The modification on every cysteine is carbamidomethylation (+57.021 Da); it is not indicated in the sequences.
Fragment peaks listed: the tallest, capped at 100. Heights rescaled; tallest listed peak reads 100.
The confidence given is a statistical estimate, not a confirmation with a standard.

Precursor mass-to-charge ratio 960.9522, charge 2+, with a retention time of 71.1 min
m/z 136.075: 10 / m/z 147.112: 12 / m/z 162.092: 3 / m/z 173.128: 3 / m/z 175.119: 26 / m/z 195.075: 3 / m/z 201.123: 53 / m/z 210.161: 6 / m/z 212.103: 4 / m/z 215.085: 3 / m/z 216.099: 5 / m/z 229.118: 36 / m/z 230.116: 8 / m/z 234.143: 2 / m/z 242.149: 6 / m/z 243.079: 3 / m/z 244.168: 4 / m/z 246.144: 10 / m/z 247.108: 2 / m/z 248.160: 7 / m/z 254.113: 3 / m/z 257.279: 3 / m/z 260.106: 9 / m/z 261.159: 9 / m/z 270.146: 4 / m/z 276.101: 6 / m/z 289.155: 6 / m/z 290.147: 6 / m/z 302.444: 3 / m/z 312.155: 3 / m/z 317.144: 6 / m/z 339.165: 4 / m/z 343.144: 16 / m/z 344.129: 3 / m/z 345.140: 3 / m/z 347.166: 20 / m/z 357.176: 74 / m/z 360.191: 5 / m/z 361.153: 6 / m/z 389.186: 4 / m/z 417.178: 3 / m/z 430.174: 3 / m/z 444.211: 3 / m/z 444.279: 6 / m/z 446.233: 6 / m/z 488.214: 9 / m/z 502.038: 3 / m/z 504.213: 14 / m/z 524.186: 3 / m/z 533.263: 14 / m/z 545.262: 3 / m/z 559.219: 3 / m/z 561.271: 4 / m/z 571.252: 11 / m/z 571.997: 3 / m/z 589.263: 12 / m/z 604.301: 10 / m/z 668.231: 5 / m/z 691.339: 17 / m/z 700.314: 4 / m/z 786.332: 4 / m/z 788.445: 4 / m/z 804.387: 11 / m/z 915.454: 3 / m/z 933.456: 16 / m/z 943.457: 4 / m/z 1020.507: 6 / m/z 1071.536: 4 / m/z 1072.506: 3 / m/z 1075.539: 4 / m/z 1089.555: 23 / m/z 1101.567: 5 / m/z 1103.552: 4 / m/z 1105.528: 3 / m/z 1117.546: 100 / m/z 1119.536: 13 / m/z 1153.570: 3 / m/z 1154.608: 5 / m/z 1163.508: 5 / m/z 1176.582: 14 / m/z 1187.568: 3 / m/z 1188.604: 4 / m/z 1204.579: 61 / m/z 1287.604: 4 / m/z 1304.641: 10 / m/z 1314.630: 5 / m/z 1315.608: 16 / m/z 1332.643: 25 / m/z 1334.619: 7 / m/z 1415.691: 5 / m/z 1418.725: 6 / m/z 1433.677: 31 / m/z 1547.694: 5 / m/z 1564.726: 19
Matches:
* DIQMTQSPST[+27.9949]LSASVGDR, highly likely
Modifications: formylation on T10
Formula: C77H129N23O32S
Monoisotopic mass: 1919.8895 Da
Precursor error: +0.2 ppm
Backbone bonds with an ion: 15 of 17
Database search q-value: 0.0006
Precursor neutral mass: 1919.890 Da
Fragment ions: 1117.546 = y11, 357.176 = b3, 1204.579 = y12, 201.123 = a2, 229.118 = b2, 1433.677 = y14, 175.119 = y1, 1332.643 = y13, 347.166 = y3, 1564.726 = y15, 691.339 = y7, 343.144 = internal QMT-18, 1315.608 = y13-17, 933.456 = y9, 533.263 = y5, 589.263 = b5, 571.252 = b5-18, 604.301 = y6, 260.106 = internal QM, 488.214 = b4, 1020.507 = y10, 242.149 = internal IQ, 317.144 = internal TQS, 446.233 = y4, 290.147 = y2, 361.153 = internal QMT, 216.099 = internal QS, 1314.630 = y13-18, 1547.694 = y15-17, 1415.691 = y14-18, 786.332 = b7-18, 339.165 = b3-18, 561.271 = a5, 1187.568 = y12-17, 915.454 = y9-18

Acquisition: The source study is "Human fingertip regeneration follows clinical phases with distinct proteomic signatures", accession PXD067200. Sample from Homo sapiens. Protease: trypsin. Mass spectrometer used: Q Exactive HF.